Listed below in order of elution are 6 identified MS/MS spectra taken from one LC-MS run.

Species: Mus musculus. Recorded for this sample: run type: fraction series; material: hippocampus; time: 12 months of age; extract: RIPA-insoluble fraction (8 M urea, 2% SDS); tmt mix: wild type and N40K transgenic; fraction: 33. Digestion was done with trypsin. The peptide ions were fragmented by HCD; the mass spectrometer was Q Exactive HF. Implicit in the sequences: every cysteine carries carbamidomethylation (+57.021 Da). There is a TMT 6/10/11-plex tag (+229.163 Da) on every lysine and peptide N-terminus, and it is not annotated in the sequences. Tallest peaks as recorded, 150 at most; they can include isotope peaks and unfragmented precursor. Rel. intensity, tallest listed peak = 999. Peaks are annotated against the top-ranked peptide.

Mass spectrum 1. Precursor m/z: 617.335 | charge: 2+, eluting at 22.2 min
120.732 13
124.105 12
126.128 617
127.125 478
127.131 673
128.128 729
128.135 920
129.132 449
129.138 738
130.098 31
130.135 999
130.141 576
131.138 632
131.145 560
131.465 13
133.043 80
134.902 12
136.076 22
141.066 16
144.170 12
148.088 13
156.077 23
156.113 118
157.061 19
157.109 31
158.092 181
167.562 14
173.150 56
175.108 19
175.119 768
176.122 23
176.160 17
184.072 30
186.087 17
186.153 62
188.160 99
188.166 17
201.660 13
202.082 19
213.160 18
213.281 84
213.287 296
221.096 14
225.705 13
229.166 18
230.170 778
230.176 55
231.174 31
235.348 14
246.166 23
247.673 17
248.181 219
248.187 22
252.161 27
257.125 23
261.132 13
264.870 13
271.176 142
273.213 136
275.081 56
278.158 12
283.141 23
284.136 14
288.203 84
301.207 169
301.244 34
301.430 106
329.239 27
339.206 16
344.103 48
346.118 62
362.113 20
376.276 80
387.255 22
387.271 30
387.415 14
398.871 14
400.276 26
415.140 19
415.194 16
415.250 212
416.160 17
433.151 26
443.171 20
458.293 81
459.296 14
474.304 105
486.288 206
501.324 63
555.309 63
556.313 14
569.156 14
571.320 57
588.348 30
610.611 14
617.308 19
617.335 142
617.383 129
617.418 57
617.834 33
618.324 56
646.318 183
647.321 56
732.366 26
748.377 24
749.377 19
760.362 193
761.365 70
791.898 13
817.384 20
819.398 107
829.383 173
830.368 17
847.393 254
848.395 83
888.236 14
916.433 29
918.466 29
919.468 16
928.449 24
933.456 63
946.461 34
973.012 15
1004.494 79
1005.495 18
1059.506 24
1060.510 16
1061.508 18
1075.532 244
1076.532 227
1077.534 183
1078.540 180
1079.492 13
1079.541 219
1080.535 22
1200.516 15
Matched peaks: 175.119 y1 +R, 288.203 y2 +I, 387.271 y3 +V, 474.304 y4 +S, 588.348 y5 +N, 748.377 y6 +C, 933.456 y8 +NA, 301.207 b1 +A, 415.250 b2 +N, 486.288 b3 +A, 646.318 b4 +C, 760.362 b5 +N, 847.393 b6 +S, 946.461 b7 +V, 157.109 y1-H2O, 158.092 y1-NH3, 271.176 y2-NH3, 571.320 y5-NH3, 916.433 y8-NH3, 829.383 b6-H2O, 830.368 b6-NH3, 928.449 b7-H2O, 273.213 a1, 387.255 a2, 458.293 a3, 618.324 a4, 732.366 a5, 819.398 a6, 918.466 a7, 617.335 p^2+, 184.072 internal NS-H2O, 186.087 internal NA, 202.082 internal NS, 213.160 internal VI, 275.081 internal CN, 344.103 internal CNS-H2O, 346.118 internal NAC, 362.113 internal CNS, 433.151 internal ACNS, 133.043 immonium C(cam), 230.170 intact tag, 126.128 reporter, 127.125 reporter, 127.131 reporter, 128.128 reporter, 128.135 reporter, 129.132 reporter, 129.138 reporter, 130.135 reporter, 130.141 reporter, 131.138 reporter, 131.145 reporter, 176.122 y1 M+1, 231.174 intact tag M+1, 459.296 a3 M+1, 617.834 p^2+ M+1, 647.321 b4 M+1, 749.377 y6 M+1, 761.365 b5 M+1, 848.395 b6 M+1, 919.468 a7 M+1
Interpretation: ANACNSVIR
Chance of being right: 0.99
Chemical formula: C47[13C]4H89N16[15N]O16S | Bonds covered: 8 of 8 | Protein: Sarcoplasmic/endoplasmic reticulum calcium ATPase 1 (Atp2a1, Q8R429) | Species: Mus musculus

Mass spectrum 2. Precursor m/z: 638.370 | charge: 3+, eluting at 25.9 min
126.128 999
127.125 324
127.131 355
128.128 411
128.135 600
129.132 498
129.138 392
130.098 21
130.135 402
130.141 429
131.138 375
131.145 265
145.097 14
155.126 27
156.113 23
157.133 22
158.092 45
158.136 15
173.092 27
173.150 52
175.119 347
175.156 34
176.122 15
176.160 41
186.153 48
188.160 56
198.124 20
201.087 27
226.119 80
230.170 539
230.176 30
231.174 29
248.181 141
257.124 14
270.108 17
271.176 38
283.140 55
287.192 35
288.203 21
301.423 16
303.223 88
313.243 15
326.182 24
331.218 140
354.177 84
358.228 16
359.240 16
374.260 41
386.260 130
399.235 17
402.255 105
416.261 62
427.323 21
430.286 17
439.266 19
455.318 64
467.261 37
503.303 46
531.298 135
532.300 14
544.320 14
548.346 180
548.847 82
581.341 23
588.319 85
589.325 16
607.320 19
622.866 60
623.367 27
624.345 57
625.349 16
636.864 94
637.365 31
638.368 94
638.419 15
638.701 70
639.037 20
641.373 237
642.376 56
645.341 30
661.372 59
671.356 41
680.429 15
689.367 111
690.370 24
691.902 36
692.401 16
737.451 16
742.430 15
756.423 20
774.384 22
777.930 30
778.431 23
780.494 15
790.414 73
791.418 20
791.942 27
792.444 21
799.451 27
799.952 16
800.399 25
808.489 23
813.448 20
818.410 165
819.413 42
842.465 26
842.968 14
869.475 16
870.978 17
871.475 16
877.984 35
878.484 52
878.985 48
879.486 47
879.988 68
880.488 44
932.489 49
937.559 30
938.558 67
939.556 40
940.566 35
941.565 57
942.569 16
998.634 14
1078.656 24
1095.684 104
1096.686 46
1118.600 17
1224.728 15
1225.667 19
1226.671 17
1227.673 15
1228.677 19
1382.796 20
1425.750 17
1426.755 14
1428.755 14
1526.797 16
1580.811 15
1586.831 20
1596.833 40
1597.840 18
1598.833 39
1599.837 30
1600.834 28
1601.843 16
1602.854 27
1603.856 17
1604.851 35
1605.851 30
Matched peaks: 175.119 y1 +R, 288.203 y2 +I, 359.240 y3 +A, 416.261 y4 +G, 544.320 y5 +Q, 641.373 y6 +P, 998.634 y7 +K, 1095.684 y8 +P, 548.346 y8^2+, 1224.728 y9 +E, 1382.796 y11 +GT, 691.902 y11^2+, 756.423 y12^2+ +E, 791.942 y13^2+ +A, 331.218 b1 +T, 402.255 b2 +A, 531.298 b3 +E, 588.319 b4 +G, 689.367 b5 +T, 818.410 b6 +E, 777.930 b11^2+, 813.448 b12^2+ +A, 158.092 y1-NH3, 271.176 y2-NH3, 399.235 y4-NH3, 624.345 y6-NH3, 1078.656 y8-NH3, 671.356 b5-H2O, 800.399 b6-H2O, 303.223 a1, 374.260 a2, 503.303 a3, 661.372 a5, 790.414 a6, 638.368 p^3+, 173.092 internal AE-CO, 198.124 internal PQ-CO, 201.087 internal AE, 226.119 internal PQ, 257.124 internal QGA, 283.140 internal PQG, 354.177 internal PQGA, 427.323 internal PK-CO, 455.318 internal PK, 467.261 internal PQGAI, 680.429 internal PKPQ, 737.451 internal PKPQG, 808.489 internal PKPQGA, 230.170 intact tag, 126.128 reporter, 127.125 reporter, 127.131 reporter, 128.128 reporter, 128.135 reporter, 129.132 reporter, 129.138 reporter, 130.135 reporter, 130.141 reporter, 131.138 reporter, 131.145 reporter, 176.122 y1 M+1, 231.174 intact tag M+1, 532.300 b3 M+1, 548.847 y8^2+ M+1, 589.325 b4 M+1, 625.349 y6-NH3 M+1, 638.701 p^3+ M+1, 639.037 p^3+ M+2, 642.376 y6 M+1, 690.370 b5 M+1, 692.401 y11^2+ M+1, 778.431 b11^2+ M+1, 791.418 a6 M+1, 792.444 y13^2+ M+1, 819.413 b6 M+1, 1096.686 y8 M+1
Interpretation: TAEGTEPKPQGAIR
Chance of being right: 0.99
Chemical formula: C77[13C]8H143N21[15N]2O26 | Bonds covered: 13 of 13 | Protein: Ankyrin-2 (Ank2, Q8C8R3) | Species: Mus musculus

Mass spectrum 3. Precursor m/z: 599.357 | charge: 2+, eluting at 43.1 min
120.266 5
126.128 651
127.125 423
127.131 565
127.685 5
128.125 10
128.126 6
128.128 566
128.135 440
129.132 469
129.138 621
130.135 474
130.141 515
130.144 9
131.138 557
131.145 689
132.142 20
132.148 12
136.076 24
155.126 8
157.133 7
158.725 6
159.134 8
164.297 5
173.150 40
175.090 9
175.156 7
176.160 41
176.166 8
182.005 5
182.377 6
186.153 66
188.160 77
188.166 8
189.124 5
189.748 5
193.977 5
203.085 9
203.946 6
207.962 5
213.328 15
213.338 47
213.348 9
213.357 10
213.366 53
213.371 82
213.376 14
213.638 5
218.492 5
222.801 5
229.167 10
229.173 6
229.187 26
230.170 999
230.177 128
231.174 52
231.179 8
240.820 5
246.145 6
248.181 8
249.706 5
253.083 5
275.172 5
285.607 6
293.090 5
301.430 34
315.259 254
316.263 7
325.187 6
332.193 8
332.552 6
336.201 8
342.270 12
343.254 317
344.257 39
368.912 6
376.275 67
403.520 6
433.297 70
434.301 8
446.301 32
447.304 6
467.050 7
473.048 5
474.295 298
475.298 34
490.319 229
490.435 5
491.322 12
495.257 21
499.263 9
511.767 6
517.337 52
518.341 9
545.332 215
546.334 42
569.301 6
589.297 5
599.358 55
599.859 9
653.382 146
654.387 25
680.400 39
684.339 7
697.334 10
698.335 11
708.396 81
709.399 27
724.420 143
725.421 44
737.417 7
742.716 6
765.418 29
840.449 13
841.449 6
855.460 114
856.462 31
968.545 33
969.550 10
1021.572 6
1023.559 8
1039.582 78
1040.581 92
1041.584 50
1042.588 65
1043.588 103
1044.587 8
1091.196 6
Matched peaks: 376.275 y1 +K, 433.297 y2 +G, 490.319 y3 +G, 653.382 y4 +Y, 724.420 y5 +A, 855.460 y6 +M, 343.254 b1 +L, 474.295 b2 +M, 545.332 b3 +A, 708.396 b4 +Y, 765.418 b5 +G, 315.259 a1, 446.301 a2, 517.337 a3, 680.400 a4, 737.417 a5, 599.358 p^2+, 175.090 internal MA-CO, 203.085 internal MA, 136.076 immonium Y, 230.170 intact tag, 126.128 reporter, 127.125 reporter, 127.131 reporter, 128.125 reporter, 128.126 reporter, 128.128 reporter, 128.135 reporter, 129.132 reporter, 129.138 reporter, 130.135 reporter, 130.141 reporter, 130.144 reporter, 131.138 reporter, 131.145 reporter, 132.142 reporter M+1, 132.148 reporter M+1, 231.174 intact tag M+1, 316.263 a1 M+1, 344.257 b1 M+1, 434.301 y2 M+1, 447.304 a2 M+1, 475.298 b2 M+1, 491.322 y3 M+1, 518.341 a3 M+1, 546.334 b3 M+1, 599.859 p^2+ M+1, 654.387 y4 M+1, 709.399 b4 M+1, 725.421 y5 M+1, 856.462 y6 M+1
Interpretation: LMAYGGK
Chance of being right: 0.99
Chemical formula: C49[13C]8H94N10[15N]2O13S | Bonds covered: 6 of 6 | Protein: Laminin subunit alpha-2 (Lama2, Q60675) | Species: Mus musculus

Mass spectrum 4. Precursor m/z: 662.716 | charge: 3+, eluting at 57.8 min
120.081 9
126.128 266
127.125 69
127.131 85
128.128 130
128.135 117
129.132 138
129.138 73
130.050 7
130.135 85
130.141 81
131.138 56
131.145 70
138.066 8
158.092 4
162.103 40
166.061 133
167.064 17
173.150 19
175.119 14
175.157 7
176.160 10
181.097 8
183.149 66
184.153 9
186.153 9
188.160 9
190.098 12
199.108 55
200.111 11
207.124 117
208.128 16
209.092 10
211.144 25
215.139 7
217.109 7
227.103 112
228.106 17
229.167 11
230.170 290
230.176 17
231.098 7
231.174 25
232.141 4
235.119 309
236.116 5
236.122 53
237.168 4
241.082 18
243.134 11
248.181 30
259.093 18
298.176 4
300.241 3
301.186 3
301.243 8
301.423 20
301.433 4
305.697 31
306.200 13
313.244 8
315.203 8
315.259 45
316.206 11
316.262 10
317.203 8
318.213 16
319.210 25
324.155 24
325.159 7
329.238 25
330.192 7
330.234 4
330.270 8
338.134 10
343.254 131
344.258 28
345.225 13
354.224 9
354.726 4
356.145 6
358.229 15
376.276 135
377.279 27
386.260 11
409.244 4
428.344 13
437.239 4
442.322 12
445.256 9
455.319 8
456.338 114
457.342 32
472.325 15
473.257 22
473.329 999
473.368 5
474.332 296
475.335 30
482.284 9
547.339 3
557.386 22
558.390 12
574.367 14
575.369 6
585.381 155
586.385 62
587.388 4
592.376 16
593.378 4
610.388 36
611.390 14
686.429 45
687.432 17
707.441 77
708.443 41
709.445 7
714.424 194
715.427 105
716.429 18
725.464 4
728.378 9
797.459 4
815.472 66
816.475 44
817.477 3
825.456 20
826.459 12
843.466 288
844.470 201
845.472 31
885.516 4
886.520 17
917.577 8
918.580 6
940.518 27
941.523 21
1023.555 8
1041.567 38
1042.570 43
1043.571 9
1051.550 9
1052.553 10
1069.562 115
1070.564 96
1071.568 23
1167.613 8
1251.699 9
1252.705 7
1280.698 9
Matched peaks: 376.276 y1 +K, 473.329 y2 +P, 237.168 y2^2+, 610.388 y3 +H, 305.697 y3^2+, 707.441 y4 +P, 354.224 y4^2+, 917.577 y6 +PL, 343.254 b1 +L, 456.338 b2 +L, 585.381 b3 +E, 714.424 b4 +E, 843.466 b5 +E, 940.518 b6 +P, 1069.562 b7 +E, 455.319 y2-H2O, 592.376 y3-H2O, 825.456 b5-H2O, 1051.550 b7-H2O, 315.259 a1, 428.344 a2, 557.386 a3, 686.429 a4, 815.472 a5, 1041.567 a7, 183.149 internal PL-CO, 199.108 internal EP-CO, 207.124 internal PH-CO, 209.092 internal EP-H2O, 211.144 internal PL, 215.139 internal LE-CO, 227.103 internal EP, 231.098 internal EE-CO, 235.119 internal PH, 241.082 internal EE-H2O, 243.134 internal LE, 259.093 internal EE, 324.155 internal PEP, 338.134 internal EEP-H2O, 356.145 internal EEP, 437.239 internal PEPL, 445.256 internal PLPH, 230.170 intact tag, 126.128 reporter, 127.125 reporter, 127.131 reporter, 128.128 reporter, 128.135 reporter, 129.132 reporter, 129.138 reporter, 130.135 reporter, 130.141 reporter, 131.138 reporter, 131.145 reporter, 184.153 internal PL-CO M+1, 200.111 internal EP-CO M+1, 208.128 internal PH-CO M+1, 228.106 internal EP M+1, 231.174 intact tag M+1, 236.122 internal PH M+1, 306.200 y3^2+ M+1, 316.262 a1 M+1, 325.159 internal PEP M+1, 344.258 b1 M+1, 354.726 y4^2+ M+1, 377.279 y1 M+1, 457.342 b2 M+1, 474.332 y2 M+1, 475.335 y2 M+2, 558.390 a3 M+1, 586.385 b3 M+1, 587.388 b3 M+2, 593.378 y3-H2O M+1, 611.390 y3 M+1, 687.432 a4 M+1, 708.443 y4 M+1, 709.445 y4 M+2, 715.427 b4 M+1, 716.429 b4 M+2, 816.475 a5 M+1, 817.477 a5 M+2, 826.459 b5-H2O M+1, 844.470 b5 M+1, 845.472 b5 M+2, 918.580 y6 M+1, 941.523 b6 M+1, 1042.570 a7 M+1, 1043.571 a7 M+2, 1052.553 b7-H2O M+1, 1070.564 b7 M+1, 1071.568 b7 M+2
Interpretation: LLEEEPEPLPHPK
Chance of being right: 0.99
Chemical formula: C86[13C]8H150N18[15N]2O26 | Bonds covered: 11 of 12 | Protein: Centrosomal protein of 131 kDa (Cep131, Q62036) | Species: Mus musculus

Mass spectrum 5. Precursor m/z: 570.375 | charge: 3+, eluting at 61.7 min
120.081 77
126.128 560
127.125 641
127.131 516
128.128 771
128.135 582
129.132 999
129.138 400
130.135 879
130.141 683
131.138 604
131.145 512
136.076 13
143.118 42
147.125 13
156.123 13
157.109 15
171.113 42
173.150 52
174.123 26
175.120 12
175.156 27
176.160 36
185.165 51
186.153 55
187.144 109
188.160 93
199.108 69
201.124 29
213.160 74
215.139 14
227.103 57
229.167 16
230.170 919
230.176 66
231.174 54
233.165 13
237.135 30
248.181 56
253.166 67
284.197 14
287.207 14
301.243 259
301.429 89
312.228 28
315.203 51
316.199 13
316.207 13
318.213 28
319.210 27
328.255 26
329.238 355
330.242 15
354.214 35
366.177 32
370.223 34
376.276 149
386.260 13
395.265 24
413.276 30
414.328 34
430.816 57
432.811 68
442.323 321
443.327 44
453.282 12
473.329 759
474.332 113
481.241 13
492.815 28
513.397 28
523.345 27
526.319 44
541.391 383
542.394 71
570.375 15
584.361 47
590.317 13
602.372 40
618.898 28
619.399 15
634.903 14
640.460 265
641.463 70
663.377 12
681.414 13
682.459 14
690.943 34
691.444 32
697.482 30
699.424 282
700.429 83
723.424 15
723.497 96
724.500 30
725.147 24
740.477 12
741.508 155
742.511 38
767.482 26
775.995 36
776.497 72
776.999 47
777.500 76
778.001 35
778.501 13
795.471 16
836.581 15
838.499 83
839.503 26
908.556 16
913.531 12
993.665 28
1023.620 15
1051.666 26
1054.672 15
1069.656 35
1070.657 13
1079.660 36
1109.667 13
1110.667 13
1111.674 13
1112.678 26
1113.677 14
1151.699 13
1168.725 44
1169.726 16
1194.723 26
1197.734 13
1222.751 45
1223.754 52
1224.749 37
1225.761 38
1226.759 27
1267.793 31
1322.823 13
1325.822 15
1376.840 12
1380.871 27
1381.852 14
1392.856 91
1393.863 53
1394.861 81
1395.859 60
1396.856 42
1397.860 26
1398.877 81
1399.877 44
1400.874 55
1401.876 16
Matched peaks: 376.276 y1 +K, 473.329 y2 +P, 602.372 y3 +E, 699.424 y4 +P, 1069.656 y7 +TIR, 1168.725 y8 +V, 1267.793 y9 +V, 1380.871 y10 +I, 690.943 y10^2+, 329.238 b1 +V, 442.323 b2 +I, 541.391 b3 +V, 640.460 b4 +V, 741.508 b5 +T, 618.898 b9^2+, 584.361 y3-H2O, 681.414 y4-H2O, 838.499 y5-NH3, 1151.699 y8-NH3, 723.497 b5-H2O, 836.581 b6-H2O, 993.665 b7-NH3, 301.243 a1, 414.328 a2, 513.397 a3, 570.375 p^3+, 185.165 internal IV-CO, 187.144 internal TI-CO, 199.108 internal PE-CO, 201.124 internal VT, 213.160 internal IV, 215.139 internal TI, 227.103 internal PE, 312.228 internal IVV, 413.276 internal IVVT, 230.170 intact tag, 126.128 reporter, 127.125 reporter, 127.131 reporter, 128.128 reporter, 128.135 reporter, 129.132 reporter, 129.138 reporter, 130.135 reporter, 130.141 reporter, 131.138 reporter, 131.145 reporter, 231.174 intact tag M+1, 330.242 b1 M+1, 443.327 b2 M+1, 474.332 y2 M+1, 542.394 b3 M+1, 619.399 b9^2+ M+1, 641.463 b4 M+1, 691.444 y10^2+ M+1, 700.429 y4 M+1, 724.500 b5-H2O M+1, 742.511 b5 M+1, 839.503 y5-NH3 M+1, 1070.657 y7 M+1, 1169.726 y8 M+1
Interpretation: VIVVTIRPEPK
Chance of being right: 0.99
Chemical formula: C74[13C]8H143N17[15N]2O19 | Bonds covered: 9 of 10 | Protein: Adhesion G protein-coupled receptor B3 (Adgrb3, Q80ZF8) | Species: Mus musculus

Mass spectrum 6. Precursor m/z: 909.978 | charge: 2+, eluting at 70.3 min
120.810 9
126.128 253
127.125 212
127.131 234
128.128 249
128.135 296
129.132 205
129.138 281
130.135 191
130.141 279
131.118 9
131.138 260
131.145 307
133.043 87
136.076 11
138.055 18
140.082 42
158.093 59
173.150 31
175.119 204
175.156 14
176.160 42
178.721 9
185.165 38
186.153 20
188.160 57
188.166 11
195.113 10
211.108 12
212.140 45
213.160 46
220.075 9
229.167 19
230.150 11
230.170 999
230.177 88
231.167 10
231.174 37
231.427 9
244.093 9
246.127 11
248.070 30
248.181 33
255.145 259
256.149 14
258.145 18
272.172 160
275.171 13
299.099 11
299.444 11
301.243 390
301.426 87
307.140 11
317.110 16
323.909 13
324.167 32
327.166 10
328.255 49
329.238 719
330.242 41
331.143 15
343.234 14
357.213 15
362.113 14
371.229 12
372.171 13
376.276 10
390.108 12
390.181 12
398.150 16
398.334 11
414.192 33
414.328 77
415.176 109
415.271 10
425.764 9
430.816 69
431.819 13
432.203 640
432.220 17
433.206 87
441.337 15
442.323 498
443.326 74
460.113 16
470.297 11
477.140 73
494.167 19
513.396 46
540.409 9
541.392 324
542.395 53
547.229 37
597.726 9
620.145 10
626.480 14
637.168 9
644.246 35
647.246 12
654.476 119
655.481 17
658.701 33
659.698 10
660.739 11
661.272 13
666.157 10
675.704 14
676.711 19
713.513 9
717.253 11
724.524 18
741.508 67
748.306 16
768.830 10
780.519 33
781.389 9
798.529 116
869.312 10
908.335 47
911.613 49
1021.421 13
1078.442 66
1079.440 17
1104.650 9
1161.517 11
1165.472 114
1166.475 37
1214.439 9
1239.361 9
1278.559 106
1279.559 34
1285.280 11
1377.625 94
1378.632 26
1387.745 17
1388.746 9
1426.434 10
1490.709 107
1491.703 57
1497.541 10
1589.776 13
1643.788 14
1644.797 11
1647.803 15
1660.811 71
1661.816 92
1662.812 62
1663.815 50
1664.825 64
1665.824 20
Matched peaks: 175.119 y1 +R, 272.172 y2 +P, 432.203 y3 +C, 547.229 y4 +D, 661.272 y5 +N, 748.306 y6 +S, 908.335 y7 +C, 1021.421 y8 +L, 1078.442 y9 +G, 1165.472 y10 +S, 1278.559 y11 +L, 1377.625 y12 +V, 1490.709 y13 +I, 329.238 b1 +V, 442.323 b2 +I, 541.392 b3 +V, 654.476 b4 +L, 741.508 b5 +S, 798.529 b6 +G, 911.613 b7 +L, 1387.745 b11, 158.093 y1-NH3, 255.145 y2-NH3, 414.192 y3-H2O, 415.176 y3-NH3, 644.246 y5-NH3, 780.519 b6-H2O, 301.243 a1, 414.328 a2, 513.396 a3, 626.480 a4, 713.513 a5, 185.165 internal IV-CO, 213.160 internal IV, 220.075 internal CS-CO, 248.070 internal CS, 258.145 internal LSG, 299.099 internal SND-H2O, 317.110 internal SND, 331.143 internal GLC, 357.213 internal VLSG, 362.113 internal CSN, 371.229 internal LSGL, 390.108 internal NDC, 477.140 internal CSND, 133.043 immonium C(cam), 230.170 intact tag, 126.128 reporter, 127.125 reporter, 127.131 reporter, 128.128 reporter, 128.135 reporter, 129.132 reporter, 129.138 reporter, 130.135 reporter, 130.141 reporter, 131.138 reporter, 131.145 reporter, 231.174 intact tag M+1, 256.149 y2-NH3 M+1, 330.242 b1 M+1, 433.206 y3 M+1, 443.326 b2 M+1, 542.395 b3 M+1, 655.481 b4 M+1, 1079.440 y9 M+1, 1166.475 y10 M+1, 1279.559 y11 M+1, 1378.632 y12 M+1, 1388.746 b11 M+1, 1491.703 y13 M+1
Interpretation: VIVLSGLCSNDCPR
Chance of being right: 0.99
Chemical formula: C73[13C]4H132N21[15N]O24S2 | Bonds covered: 13 of 13 | Protein: T-cell immunomodulatory protein (Itfg1, Q99KW9) | Species: Mus musculus